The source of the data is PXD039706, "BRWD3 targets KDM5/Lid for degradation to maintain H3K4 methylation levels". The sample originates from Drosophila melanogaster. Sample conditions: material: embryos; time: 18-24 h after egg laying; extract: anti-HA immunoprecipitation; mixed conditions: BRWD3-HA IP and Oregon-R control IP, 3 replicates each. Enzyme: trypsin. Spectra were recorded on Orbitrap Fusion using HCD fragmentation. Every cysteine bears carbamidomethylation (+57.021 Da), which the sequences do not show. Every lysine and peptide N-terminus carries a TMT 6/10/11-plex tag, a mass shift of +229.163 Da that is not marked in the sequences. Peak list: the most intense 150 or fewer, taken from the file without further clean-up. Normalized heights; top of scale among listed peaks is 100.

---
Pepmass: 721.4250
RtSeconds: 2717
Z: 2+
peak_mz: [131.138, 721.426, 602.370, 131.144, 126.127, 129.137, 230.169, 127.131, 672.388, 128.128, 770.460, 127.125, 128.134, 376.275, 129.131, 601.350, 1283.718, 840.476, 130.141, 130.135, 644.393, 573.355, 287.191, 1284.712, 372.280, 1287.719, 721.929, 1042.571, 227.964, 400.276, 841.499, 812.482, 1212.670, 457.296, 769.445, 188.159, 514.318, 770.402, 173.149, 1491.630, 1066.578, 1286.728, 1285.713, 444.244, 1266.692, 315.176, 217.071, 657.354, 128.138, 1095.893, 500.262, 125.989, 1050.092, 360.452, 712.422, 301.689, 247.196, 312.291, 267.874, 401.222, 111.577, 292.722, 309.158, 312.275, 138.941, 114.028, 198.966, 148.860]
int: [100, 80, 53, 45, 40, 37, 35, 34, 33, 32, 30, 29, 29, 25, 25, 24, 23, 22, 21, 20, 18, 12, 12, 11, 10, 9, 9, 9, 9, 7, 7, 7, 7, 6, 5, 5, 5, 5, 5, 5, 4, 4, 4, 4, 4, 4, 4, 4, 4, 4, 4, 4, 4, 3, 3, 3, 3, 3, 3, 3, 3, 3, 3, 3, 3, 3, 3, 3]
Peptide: GLGGSAPAPEK
Estimated confidence: firm
Other contenders: none
Modified residues: only the fixed ones; Formula: C58[13C]8H110N14[15N]2O19; Mass error: +0.8 ppm; Intensity explained: 83%; Bond coverage: 9 of 10; Protein match: Jitterbug, isoform N (jbug, A0A0B4KFF9); Residues: 311-321; Taxon: Drosophila melanogaster; Observed mass: 1440.835 Da
Ions assigned:
131.138,reporter ion
721.426,prec++
602.370,y3
131.144,reporter ion
126.127,reporter ion
129.137,reporter ion
230.169,intact tag
127.131,reporter ion
672.388,b6
128.128,reporter ion
770.460,y5
127.125,reporter ion
128.134,reporter ion
376.275,y1
129.131,reporter ion
601.350,b5
840.476,b8
130.141,reporter ion
130.135,reporter ion
644.393,a6
573.355,a5
287.191,b1
372.280,a2
721.929,prec++ isotope
1042.571,y9
400.276,b2
841.499,y6
812.482,a8
457.296,b3
769.445,b7
514.318,b4
1066.578,b10
128.138,reporter ion
712.422,prec-H2O++